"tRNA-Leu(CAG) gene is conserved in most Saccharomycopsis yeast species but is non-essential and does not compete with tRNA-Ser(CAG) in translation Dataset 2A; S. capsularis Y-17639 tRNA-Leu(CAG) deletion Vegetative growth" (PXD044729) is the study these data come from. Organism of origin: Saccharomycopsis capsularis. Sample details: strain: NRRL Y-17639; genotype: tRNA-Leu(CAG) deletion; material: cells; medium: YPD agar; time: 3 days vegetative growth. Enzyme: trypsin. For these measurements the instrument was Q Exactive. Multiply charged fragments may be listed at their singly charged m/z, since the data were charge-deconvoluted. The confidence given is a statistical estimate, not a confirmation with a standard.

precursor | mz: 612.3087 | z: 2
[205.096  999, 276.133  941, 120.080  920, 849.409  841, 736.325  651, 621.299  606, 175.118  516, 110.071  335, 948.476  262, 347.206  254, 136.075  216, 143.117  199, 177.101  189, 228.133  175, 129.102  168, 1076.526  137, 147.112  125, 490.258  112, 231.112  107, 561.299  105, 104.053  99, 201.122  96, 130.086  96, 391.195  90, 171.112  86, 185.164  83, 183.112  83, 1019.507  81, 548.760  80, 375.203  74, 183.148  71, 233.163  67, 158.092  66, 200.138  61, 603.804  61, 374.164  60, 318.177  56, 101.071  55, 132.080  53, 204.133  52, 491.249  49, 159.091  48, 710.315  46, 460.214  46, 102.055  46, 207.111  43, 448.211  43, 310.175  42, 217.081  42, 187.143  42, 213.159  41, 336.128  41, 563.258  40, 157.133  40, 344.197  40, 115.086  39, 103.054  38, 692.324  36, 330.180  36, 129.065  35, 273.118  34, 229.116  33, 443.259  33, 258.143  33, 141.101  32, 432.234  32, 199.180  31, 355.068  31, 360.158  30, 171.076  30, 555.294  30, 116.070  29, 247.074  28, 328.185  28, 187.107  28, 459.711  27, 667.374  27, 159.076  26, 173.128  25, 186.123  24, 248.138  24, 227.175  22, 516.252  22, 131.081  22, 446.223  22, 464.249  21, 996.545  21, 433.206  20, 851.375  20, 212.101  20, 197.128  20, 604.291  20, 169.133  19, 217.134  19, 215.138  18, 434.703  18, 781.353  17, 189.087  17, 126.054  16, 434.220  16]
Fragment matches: y1 175.118; y3 391.195; y4 490.258; y5 621.299; y6 736.325; y7 849.409; y8 948.476; y9 1019.507; y10 1076.526; b2 205.096; b3 276.133; b4 375.203; y1-NH3 158.092; y2-NH3 273.118; y3-NH3 374.164; a2 177.101; a3 248.138; a4 347.206; internal GA-CO 101.071; internal GA 129.065; internal AV-CO 143.117; internal AV 171.112; internal VT-CO 173.128; internal VT-H2O 183.112; internal VL-CO 185.164; internal TD-CO 189.087; internal VT 201.122; internal VL 213.159; internal TD 217.081; internal GAV 228.133; internal LD 229.116; internal DM 247.074; internal VLD 328.185; internal LDM 360.158; M immonium 104.053; F immonium 120.080
Peptide candidates:
1. FGAVLDMVTDR: near certain
Monoisotopic mass: 1222.6016 Da
Bonds covered: 9 of 10
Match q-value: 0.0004
Residues whose order the peaks leave open: T9-D10